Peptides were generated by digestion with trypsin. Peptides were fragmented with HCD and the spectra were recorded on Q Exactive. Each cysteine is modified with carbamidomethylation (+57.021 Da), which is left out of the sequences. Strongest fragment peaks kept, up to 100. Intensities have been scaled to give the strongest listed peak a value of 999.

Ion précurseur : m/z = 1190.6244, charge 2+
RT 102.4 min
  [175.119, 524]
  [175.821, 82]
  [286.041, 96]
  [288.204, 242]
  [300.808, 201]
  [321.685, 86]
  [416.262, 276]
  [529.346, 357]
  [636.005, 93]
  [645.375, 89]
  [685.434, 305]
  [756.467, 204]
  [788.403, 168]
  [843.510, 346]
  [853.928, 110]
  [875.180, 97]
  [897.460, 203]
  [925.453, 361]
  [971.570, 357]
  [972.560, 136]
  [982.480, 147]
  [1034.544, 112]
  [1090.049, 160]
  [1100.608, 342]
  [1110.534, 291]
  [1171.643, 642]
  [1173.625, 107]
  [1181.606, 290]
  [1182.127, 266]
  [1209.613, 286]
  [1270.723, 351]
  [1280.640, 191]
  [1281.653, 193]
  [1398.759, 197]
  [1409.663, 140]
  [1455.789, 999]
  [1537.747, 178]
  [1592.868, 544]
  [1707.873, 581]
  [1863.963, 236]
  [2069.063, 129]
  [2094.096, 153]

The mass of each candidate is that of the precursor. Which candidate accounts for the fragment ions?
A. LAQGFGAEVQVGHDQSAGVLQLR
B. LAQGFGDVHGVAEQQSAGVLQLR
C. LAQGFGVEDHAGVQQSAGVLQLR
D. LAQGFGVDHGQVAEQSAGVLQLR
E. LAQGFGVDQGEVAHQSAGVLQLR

Result: D, LAQGFGVDHGQVAEQSAGVLQLR.

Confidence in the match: 0.99
Matched peaks: y1 at 175.12 | y2 at 288.20 | y3 at 416.26 | y4 at 529.35 | y6 at 685.43 | y7 at 756.47 | b8 at 788.40 | y8 at 843.51 | a9 at 897.46 | b9 at 925.45 | y9 at 971.57 | b10 at 982.48 | y20²⁺ at 1034.54 | y21-NH3²⁺ at 1090.05 | y10 at 1100.61 | b11 at 1110.53 | y11 at 1171.64 | parent-H2O²⁺ at 1181.61 | parent-NH3²⁺ at 1182.13 | b12 at 1209.61 | y12 at 1270.72 | b13 at 1280.64 | b13 iso1 at 1281.65 | y13 at 1398.76 | b14 at 1409.66 | y14 at 1455.79 | b15 at 1537.75 | y15 at 1592.87 | y16 at 1707.87 | y18 at 1863.96